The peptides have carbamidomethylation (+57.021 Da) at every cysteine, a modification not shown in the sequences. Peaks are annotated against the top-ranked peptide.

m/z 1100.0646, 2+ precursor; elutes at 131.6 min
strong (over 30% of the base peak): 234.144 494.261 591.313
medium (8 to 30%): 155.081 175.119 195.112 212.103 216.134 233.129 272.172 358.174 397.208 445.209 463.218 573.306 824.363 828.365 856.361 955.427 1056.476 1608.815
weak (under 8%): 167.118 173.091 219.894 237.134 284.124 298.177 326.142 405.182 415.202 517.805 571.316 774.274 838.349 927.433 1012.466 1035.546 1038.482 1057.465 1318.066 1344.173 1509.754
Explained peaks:
234.14: y2
397.21: y3
494.26: y4
591.31: y5
856.36: b8
955.43: b9
1056.48: b10
1608.82: b16
216.13: y2-H2O
573.31: y5-H2O
838.35: b8-H2O
828.37: a8
927.43: a9
167.12: int(PP-CO)
195.11: int(PP)
212.10: int(NP)
237.13: int(HV)
298.18: int(VTP)
358.17: int(PPY)
445.21: int(PPYS)
Best hit: STGDNPFHVTPLSGVVPPYSK - 90%
Modifications: none; Chemical formula: C100H151N25O31; Monoisotopic mass: 2198.1008 Da; Share of listed intensity explained: 68%; Backbone bonds with an ion: 7 of 20; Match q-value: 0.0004; Protein: Calponin-homology (CH) domain-containing protein (CHLRE_17g704300v5, A0A2K3CP55); Organism: Chlamydomonas reinhardtii; Stretches of unproven order: S1-H8, P11-V16, S20-K21

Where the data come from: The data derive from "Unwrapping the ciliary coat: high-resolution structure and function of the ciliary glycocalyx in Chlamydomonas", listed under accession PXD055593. The sample is from Chlamydomonas reinhardtii. Conditions of this sample: strain: M32; genotype: wild type; material: isolated cilia. The proteins underwent trypsin digestion. These are HCD spectra acquired on Q Exactive HF.